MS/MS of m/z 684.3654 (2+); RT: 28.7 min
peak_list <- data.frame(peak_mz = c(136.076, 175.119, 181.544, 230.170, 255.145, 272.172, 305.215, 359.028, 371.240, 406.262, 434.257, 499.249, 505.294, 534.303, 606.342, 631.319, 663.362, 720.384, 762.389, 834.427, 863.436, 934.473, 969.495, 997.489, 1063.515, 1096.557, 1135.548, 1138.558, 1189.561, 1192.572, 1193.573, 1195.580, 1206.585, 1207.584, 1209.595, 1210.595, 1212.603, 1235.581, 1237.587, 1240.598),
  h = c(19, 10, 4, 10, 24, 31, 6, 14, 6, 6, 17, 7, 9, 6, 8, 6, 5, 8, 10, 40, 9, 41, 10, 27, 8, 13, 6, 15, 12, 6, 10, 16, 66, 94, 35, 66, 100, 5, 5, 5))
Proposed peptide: [TMTpro]-EATGGNYVPR
Estimated confidence: 0.99
Molecular formula: C53[13C]7H95N15[15N]2O19; Theoretical neutral mass: 1366.7166 Da; Precursor mass error: -0.2 ppm; Cleavages seen: 9 of 9; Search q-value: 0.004; Source protein: Tubulin beta-4A chain (Tubb4a, Q9D6F9); Residues: 53-62; Taxon: Mus musculus; Termini: one end was not made by the enzyme
Peak annotations: 136.08 = imm(Y), 175.12 = y1, 255.15 = y2-NH3, 272.17 = y2, 305.22 = tag ion, 371.24 = y3, 406.26 = a1, 434.26 = b1, 505.29 = b2, 534.30 = y4, 606.34 = b3, 631.32 = y5-NH3, 663.36 = b4, 720.38 = b5, 762.39 = y7, 834.43 = b6, 863.44 = y8, 934.47 = y9, 969.50 = a7, 997.49 = b7, 1096.56 = b8

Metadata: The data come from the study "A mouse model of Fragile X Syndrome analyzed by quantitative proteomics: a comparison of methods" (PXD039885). Organism(s): Mus musculus. Experimental condition: material: cerebellum; tmt mix: wild type and Fmr1 knockout. The enzyme used for digestion was trypsin. The measurements used Orbitrap Eclipse as the mass spectrometer and HCD for fragmentation.